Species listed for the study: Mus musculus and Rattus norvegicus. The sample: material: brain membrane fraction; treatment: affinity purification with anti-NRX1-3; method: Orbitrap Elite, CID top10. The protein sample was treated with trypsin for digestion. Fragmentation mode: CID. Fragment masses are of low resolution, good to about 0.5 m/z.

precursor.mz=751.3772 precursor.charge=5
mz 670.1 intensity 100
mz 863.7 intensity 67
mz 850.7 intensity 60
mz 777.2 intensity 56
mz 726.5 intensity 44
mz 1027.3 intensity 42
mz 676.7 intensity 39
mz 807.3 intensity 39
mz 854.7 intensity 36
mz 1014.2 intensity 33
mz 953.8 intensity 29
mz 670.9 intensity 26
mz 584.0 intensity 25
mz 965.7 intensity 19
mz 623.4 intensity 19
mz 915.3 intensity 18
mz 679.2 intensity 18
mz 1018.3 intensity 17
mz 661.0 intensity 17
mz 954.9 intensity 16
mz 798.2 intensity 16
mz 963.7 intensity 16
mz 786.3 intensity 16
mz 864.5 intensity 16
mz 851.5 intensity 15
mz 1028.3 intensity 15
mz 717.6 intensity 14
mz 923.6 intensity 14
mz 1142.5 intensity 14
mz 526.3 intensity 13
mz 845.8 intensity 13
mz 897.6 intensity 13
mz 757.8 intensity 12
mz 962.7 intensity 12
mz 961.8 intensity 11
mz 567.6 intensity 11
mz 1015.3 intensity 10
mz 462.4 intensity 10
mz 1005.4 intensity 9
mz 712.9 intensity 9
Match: not identified